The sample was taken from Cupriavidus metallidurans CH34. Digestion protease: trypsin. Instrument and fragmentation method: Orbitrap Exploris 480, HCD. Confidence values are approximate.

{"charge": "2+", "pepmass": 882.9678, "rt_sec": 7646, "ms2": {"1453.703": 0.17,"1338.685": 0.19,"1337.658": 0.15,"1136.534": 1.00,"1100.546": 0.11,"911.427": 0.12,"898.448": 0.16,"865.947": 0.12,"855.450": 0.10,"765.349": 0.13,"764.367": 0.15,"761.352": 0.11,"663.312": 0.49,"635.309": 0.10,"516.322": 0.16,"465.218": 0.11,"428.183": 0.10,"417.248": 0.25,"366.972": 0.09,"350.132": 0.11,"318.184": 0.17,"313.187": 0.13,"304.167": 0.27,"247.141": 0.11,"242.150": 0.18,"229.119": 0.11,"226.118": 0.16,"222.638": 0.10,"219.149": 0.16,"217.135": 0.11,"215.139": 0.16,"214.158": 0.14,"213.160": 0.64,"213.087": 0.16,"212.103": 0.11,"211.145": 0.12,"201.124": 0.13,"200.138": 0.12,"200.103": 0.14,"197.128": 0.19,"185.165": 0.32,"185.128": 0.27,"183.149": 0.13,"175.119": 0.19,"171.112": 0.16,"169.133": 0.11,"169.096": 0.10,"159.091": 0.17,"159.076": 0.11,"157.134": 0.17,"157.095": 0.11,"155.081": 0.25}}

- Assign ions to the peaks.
  465.218 y4
663.312 y6
764.367 y7
911.427 y8
1136.534 y11
1453.703 y14
213.160 b2
516.322 b5
200.138 y2-18
201.124 y2-17
185.165 a2
226.118 int(PGA)
304.167 int(VFG)
318.184 int(FGL)
417.248 int(VFGL)

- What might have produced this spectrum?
  IVVFGLPGAFTPTC(+57.02)SAK
Est. probability: 99%

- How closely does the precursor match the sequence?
  We calculate m/z 882.9713, so the error is -4.0 ppm.

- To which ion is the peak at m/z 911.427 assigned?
  Ion y8 is the peak at m/z 911.427: the last 8 residues (FTPTCSAK), charge 1+.

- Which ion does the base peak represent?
  m/z 1136.534 represents y11, namely the last 11 residues (PGAFTPTCSAK), charge 1+.

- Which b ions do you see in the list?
  b2 and b5.